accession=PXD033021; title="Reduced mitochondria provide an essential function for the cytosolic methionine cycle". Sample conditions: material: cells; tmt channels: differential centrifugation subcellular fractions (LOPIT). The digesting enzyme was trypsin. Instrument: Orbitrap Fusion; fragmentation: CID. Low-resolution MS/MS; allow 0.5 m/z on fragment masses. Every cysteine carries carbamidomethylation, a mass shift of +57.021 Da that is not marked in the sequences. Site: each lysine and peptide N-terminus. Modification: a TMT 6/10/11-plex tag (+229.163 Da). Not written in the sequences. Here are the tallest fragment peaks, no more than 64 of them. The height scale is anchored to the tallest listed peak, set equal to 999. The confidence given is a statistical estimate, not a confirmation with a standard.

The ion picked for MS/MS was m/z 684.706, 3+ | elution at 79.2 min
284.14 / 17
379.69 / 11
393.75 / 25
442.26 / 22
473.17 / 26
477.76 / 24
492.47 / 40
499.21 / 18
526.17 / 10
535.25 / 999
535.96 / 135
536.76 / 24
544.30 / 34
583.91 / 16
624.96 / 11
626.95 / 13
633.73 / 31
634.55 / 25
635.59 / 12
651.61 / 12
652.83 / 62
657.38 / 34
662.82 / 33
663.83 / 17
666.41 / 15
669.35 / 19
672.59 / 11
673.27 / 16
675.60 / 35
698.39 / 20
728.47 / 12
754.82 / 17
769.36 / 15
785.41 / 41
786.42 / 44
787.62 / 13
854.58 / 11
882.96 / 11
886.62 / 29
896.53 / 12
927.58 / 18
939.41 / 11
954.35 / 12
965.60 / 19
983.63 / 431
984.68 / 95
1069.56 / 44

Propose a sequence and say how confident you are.
REEAAPADPTGALAQGLR 99%

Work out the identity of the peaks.
  535.25 b8^2
  983.63 y10
  984.68 y10 M+1
  786.42 b5
  1069.56 b8
  785.41 y8
  492.47 y10^2
  544.30 y5
  657.38 y6
  662.82 b11^2
  886.62 y9
  473.17 y4
  477.76 b7^2
  442.26 b6^2

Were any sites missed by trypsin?
1, located after R1.

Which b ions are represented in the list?
b5, b6, b7, b8 and b11.

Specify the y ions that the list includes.
y4, y5, y6, y8, y9 and y10.